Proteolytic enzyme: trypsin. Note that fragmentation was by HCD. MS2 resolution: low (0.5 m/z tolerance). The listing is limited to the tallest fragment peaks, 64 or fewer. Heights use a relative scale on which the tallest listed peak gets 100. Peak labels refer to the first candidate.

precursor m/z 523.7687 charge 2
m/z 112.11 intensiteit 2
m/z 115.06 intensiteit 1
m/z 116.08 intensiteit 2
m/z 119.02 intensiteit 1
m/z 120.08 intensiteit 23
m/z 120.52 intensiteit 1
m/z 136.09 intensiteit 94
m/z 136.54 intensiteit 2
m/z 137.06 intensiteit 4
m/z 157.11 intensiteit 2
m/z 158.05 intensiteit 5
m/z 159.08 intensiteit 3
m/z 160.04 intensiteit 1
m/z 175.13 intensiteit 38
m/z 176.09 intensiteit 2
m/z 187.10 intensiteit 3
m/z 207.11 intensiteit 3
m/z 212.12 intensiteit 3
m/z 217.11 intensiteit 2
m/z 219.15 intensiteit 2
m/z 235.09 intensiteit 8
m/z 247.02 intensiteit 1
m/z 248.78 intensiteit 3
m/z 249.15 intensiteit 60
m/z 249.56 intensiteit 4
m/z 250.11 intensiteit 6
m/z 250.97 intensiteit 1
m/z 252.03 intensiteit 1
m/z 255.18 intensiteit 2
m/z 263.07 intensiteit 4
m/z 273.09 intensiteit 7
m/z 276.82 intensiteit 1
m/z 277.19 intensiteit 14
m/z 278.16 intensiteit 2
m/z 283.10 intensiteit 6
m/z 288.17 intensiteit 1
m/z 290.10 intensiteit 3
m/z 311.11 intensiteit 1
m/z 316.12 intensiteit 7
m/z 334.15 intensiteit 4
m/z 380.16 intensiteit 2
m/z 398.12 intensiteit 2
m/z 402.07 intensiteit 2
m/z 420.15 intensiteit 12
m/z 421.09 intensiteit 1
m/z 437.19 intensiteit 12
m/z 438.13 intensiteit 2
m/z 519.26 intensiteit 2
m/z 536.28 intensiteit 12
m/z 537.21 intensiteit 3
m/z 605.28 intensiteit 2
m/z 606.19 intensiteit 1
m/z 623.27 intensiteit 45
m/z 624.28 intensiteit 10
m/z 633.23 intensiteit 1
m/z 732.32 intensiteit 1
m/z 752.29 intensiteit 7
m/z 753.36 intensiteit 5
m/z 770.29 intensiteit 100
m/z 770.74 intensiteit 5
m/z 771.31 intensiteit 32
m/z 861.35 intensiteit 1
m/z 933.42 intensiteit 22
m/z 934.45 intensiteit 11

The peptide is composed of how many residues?
Residues: 8.

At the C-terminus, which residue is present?
Arginine, written R.

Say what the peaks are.
175.13 (y1), 290.10 (y2), 437.19 (y3), 536.28 (y4), 623.27 (y5), 770.29 (y6), 933.42 (y7), 277.19 (b2), 158.05 (y1-17), 273.09 (y2-17), 420.15 (y3-17), 752.29 (y6-18), 249.15 (a2), 120.08 (imm. F), 136.09 (imm. Y), 421.09 (y3-17 iso1), 438.13 (y3 iso1), 537.21 (y4 iso1), 624.28 (y5 iso1), 934.45 (y7 iso1)

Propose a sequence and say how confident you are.
#1 LYFSVFDR - 99%